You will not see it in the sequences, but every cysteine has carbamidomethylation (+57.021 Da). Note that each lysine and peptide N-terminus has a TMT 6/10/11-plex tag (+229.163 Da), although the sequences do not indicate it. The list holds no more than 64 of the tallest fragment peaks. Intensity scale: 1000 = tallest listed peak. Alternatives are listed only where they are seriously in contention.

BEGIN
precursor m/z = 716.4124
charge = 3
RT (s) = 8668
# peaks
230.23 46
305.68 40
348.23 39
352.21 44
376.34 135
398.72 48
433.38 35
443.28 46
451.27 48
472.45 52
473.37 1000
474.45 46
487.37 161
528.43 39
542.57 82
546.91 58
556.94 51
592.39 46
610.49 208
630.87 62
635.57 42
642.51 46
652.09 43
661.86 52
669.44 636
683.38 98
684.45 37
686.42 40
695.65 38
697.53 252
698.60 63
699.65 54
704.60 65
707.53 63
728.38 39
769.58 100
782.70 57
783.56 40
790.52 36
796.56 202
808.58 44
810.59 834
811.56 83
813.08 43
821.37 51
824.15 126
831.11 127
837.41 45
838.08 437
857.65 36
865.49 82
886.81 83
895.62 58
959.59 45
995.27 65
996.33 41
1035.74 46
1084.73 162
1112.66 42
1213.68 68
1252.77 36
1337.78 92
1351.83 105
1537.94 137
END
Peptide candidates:
1. GSLPILPQGCVWHPK [confident, 99%]
Chemical formula: C94[13C]8H161N23[15N]2O23S; Precursor mass error: +1.2 ppm; Matched intensity: 70%; Bonds covered: 10 of 14; From protein: WD repeat and coiled-coil-containing protein (WDCP, Q9H6R7); Protein's organism: Homo sapiens; Neutral mass: 2146.215 Da; Stretches of unproven order: G1-L3, P4-I5, P7-Q8
Fragment annotation:
- y1, 376.34
- y2, 473.37
- y2 isotope, 474.45
- b3, 487.37
- y6^2+, 528.43
- b9^2+, 546.91
- y7^2+, 556.94
- y3, 610.49
- y9^2+, 669.44
- b5, 697.53
- b5 isotope, 698.60
- b12^2+, 769.58
- y4, 796.56
- b6, 810.59
- b6 isotope, 811.56
- y12^2+, 831.11
- b13^2+, 838.08
- b14^2+, 886.81
- y5, 895.62
- b8, 1035.74
- y7, 1112.66
- b10, 1252.77
- y9, 1337.78
- b11, 1351.83
- b12, 1537.94

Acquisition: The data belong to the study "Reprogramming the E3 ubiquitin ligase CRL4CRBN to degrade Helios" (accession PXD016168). Sample source (organism): Homo sapiens. Experimental condition: run type: fraction series; strain: Jurkat; material: cells; health: T-cell acute lymphoblastic leukemia cell line; time: 4 hours; tmt channels: vehicle (DMSO) x3, ALV1 1 µM, ALV2 1 µM; fraction: 11. Proteolytic enzyme: trypsin. Fragmentation by CID; spectra measured on Orbitrap Fusion Lumos. MS2 resolution: low (0.5 m/z tolerance).